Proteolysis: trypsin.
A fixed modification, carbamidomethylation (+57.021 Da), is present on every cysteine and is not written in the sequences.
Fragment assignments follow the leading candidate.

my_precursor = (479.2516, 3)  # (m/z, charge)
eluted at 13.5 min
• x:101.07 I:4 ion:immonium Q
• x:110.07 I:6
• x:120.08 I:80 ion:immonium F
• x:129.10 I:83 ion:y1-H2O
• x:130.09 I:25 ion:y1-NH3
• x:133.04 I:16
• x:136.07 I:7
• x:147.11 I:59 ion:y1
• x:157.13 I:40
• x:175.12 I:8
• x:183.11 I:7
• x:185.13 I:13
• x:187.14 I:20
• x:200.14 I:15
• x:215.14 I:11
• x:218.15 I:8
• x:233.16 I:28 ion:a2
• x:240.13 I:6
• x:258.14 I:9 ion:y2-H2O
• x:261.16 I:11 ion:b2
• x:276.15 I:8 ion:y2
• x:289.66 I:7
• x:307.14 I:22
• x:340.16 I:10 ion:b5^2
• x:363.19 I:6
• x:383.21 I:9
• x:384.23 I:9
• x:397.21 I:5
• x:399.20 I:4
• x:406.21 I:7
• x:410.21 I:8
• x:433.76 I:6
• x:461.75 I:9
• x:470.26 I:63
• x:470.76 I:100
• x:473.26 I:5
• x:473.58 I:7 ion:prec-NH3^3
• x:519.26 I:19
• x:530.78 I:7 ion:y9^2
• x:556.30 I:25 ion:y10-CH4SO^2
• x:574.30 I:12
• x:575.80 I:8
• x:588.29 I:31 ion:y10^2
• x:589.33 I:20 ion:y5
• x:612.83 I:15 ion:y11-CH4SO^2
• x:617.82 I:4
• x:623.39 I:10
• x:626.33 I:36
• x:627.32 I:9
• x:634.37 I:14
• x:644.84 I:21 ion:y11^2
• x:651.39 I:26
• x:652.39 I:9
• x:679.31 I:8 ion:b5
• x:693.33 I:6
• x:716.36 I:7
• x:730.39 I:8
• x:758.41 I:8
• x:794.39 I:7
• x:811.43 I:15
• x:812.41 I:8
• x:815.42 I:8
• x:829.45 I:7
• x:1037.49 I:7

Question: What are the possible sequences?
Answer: FLDRM(+15.99)PAGQKEK [very strong, 99%]
Likely also present: QVRPGLCK/2 at m/z 479.27, with y2 307.14, b3 384.23, y5 574.30, b6 651.39, b7 811.43